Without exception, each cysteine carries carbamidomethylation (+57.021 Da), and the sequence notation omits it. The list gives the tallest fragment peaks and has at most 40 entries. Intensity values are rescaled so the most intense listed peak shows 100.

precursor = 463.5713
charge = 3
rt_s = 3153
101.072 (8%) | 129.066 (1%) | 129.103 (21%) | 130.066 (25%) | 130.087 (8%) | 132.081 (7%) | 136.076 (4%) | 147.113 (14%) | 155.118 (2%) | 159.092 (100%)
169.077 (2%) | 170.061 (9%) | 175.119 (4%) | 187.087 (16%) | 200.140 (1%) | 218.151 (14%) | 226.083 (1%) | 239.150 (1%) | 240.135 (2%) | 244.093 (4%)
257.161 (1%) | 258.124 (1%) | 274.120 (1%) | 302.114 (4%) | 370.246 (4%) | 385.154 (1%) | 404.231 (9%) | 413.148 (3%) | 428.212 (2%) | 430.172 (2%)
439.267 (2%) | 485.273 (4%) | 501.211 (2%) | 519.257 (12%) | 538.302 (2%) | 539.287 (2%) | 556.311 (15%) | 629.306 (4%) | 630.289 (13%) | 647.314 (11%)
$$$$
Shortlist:
#1 KQLDAWQDWAK	99%
Modified residues: none
Calculated mass: 1387.6884 Da
Mass error: +2.6 ppm
Bond coverage: 9 of 10
Protein match: Aspartate--tRNA ligase (aspS, A0ACD4B8C9)
Protein positions: 328-338
Observed mass: 1387.692 Da
Residues whose order the peaks leave open: K1-Q2
Peak labels: 147.11 [y1]; 218.15 [y2]; 404.23 [y3]; 519.26 [y4]; 647.31 [y5]; 257.16 [b2]; 370.25 [b3]; 485.27 [b4]; 556.31 [b5]; 129.10 [y1-H2O]; 130.09 [y1-NH3]; 200.14 [y2-H2O]; 629.31 [y5-H2O]; 630.29 [y5-NH3]; 239.15 [b2-H2O]; 240.14 [b2-NH3]; 538.30 [b5-H2O]; 539.29 [b5-NH3]; 244.09 [internal QD]; 258.12 [internal AW]; 274.12 [internal DW-CO]; 302.11 [internal DW]; 428.21 [internal QLDA]; 430.17 [internal WQD]; 501.21 [internal DAWQ]; 101.07 [immonium Q]; 159.09 [immonium W]

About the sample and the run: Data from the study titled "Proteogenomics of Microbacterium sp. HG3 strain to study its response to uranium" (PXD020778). The specimen is from Microbacterium sp. Sample details: strain: HG3. enzyme=trypsin. Which instrument? Q Exactive HF.